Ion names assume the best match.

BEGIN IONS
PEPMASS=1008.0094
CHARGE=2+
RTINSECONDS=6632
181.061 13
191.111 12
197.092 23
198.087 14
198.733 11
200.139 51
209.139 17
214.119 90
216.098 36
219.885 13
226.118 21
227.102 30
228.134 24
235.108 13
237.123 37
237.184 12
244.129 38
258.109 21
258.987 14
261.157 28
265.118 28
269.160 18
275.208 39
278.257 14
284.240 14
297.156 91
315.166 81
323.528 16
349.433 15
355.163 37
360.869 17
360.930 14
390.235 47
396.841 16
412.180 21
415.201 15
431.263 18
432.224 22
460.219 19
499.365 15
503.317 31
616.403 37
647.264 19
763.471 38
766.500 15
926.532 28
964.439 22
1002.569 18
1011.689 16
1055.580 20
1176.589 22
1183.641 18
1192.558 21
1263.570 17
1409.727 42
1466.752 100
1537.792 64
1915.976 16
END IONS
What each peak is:
- y(2), 275.208
- y(3), 390.235
- y(4), 503.317
- y(5), 616.403
- y(6), 763.471
- y(7), 926.532
- y(8), 1055.580
- y(9), 1183.641
- y(11), 1409.727
- y(12), 1466.752
- y(13), 1537.792
- b(2), 214.119
- b(3), 315.166
- b(2)-NH3, 197.092
- b(3)-H2O, 297.156
- b(4)-H2O, 460.219
- internal-NT-H2O, 198.087
- internal-NT, 216.098
- internal-AGP, 226.118
- internal-PE, 227.102
- internal-YA, 235.108
- internal-TY-CO, 237.123
- internal-DK, 244.129
- internal-EQ, 258.109
- internal-FL, 261.157
- internal-TY, 265.118
- internal-PEQ, 355.163
- internal-GPEQ, 412.180
- internal-PEQEY, 647.264
Candidate: VNTYAGPEQEYFLIDKK, 0.99
Molecular formula: C93H139N21O29 | Calculated monoisotopic mass: 2014.0048 Da | Precursor mass error: -0.3 ppm | Protein's organism: Chlorobaculum tepidum | Neutral mass: 2014.004 Da

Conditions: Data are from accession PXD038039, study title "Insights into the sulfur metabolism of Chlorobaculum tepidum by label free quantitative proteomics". The biological source of the sample is Chlorobaculum tepidum TLS. Conditions of this sample: material: whole cell lysate; time: 40 hours post incubation. Digestion was done with trypsin. Fragmentation | HCD.